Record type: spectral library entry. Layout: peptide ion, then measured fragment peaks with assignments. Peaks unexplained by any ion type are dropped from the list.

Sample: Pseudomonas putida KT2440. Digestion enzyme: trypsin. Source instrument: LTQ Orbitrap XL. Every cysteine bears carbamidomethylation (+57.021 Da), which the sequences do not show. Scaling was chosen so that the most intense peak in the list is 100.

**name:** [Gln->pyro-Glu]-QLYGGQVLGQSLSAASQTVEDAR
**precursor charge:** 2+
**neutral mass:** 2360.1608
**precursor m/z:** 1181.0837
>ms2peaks
- 246.155 57 [y2]
- 406.171 10 [YGGQ internal]
- 490.226 12 [y4]
- 630.285 39 [b6]
- 690.344 36 [y6]
- 729.355 100 [b7]
- 905.432 24 [y8]
- 976.468 18 [y9]
- 1047.514 5 [y10]
- 1134.538 52 [y11]
- 1334.661 31 [y13]
- 1519.722 55 [y15]
- 1632.793 33 [y16]
Reliability: very strong, 99%

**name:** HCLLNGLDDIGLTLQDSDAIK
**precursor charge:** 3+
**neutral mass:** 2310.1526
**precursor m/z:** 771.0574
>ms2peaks
- 524.265 19 [b4]
- 533.293 11 [y5]
- 638.302 11 [b5]
- 648.320 22 [y6]
- 695.323 30 [b6]
- 759.357 44 [y7-NH3]
- 776.373 48 [y7]
- 889.456 41 [y8]
- 990.511 65 [y9]
- 1038.462 100 [b9]
- 1123.558 23 [a10]
- 1151.555 12 [b10]
- 1160.607 60 [y11]
- 1208.575 50 [b11]
Reliability: very strong, 99%